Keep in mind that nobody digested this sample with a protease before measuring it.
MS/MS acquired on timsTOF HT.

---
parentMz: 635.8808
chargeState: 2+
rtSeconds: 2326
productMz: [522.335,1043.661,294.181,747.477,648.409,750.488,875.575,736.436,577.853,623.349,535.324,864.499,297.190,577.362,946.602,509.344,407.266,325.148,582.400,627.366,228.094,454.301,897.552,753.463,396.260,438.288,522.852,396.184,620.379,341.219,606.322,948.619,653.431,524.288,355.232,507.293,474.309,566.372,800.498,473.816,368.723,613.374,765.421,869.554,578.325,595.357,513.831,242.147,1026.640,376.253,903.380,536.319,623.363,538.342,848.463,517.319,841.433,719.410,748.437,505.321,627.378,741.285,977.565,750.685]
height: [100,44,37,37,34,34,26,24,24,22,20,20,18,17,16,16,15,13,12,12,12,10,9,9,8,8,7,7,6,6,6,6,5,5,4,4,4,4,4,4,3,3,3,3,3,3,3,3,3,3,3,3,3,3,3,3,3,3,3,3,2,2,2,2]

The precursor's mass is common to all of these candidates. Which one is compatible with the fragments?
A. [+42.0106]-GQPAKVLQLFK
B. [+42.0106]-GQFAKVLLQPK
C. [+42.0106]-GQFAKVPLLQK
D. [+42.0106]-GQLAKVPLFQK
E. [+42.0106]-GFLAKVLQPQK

The answer is A.

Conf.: 0.99
Peak assignments:
b2	228.094
y2	294.181
b3	325.148
internal VLQ	341.219
internal LQL	355.232
b7++	368.723
b4	396.184
internal PAKV	396.260
y3	407.266
y7++	438.288
internal VLQL	454.301
y8++	473.816
internal PAKVL	509.344
y9++	522.335
b5	524.288
y4	535.324
y10-NH3++	577.853
a6	595.357
b6-NH3	606.322
b6	623.349
parent-NH3++	627.366
y5	648.409
b7-NH3	719.410
b7	736.436
y6	747.477
b8	864.499
y7	875.575
y8	946.602
b9	977.565
y9-NH3	1026.640
y9	1043.661